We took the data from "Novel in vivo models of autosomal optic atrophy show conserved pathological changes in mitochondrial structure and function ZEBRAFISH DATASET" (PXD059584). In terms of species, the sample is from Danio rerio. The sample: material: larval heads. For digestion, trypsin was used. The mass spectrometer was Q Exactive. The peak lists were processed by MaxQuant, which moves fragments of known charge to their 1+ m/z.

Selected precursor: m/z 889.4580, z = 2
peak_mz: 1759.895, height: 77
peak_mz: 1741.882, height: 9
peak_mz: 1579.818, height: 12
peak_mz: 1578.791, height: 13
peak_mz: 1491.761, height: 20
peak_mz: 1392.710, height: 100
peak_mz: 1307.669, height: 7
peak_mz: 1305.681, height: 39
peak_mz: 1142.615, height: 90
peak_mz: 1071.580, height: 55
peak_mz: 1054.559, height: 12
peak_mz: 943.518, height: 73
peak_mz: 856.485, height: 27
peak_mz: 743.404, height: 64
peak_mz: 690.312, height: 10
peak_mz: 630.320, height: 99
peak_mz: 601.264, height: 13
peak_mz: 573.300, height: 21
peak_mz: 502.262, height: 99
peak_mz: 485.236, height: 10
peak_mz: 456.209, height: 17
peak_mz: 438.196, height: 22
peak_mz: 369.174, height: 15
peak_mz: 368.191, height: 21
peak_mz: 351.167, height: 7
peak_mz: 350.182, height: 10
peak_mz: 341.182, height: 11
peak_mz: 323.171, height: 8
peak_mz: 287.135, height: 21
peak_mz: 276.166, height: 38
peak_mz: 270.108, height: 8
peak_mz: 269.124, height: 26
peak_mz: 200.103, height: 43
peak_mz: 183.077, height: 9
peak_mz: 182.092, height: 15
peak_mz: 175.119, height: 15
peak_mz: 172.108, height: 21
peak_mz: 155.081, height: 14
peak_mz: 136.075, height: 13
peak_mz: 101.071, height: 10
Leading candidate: QASVSYAQSLLGAPETR
Estimated confidence: 99%
Modifications: none; Calculated monoisotopic mass: 1776.9006 Da; Mass error: +0.5 ppm; Share of listed intensity explained: 81%; Backbone bonds with an ion: 14 of 16; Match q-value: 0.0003; Source protein: Mitochondrial-processing peptidase subunit beta (uqcrc1, Q6PBH6); Taxon: Danio rerio; Neutral mass: 1776.901 Da; Peptide ends: one end was not made by the enzyme; Residues the ladder does not order: Q1-A2, P14-E15
Assignments:
a(1): 101.071
Imm-Y: 136.075
a(2): 172.108
y(1): 175.119
b(2)-H2O: 182.092
b(2)-NH3: 183.077
b(2): 200.103
b(3)-H2O: 269.124
b(3)-NH3: 270.108
y(2): 276.166
b(3): 287.135
b(4)-H2O: 368.191
b(4)-NH3: 369.174
b(5)-NH3: 456.209
y(4)-NH3: 485.236
y(4): 502.262
y(5): 573.300
y(6): 630.320
b(7)-NH3: 690.312
y(7): 743.404
y(8): 856.485
y(9): 943.518
y(10)-NH3: 1054.559
y(10): 1071.580
y(11): 1142.615
y(12): 1305.681
y(13): 1392.710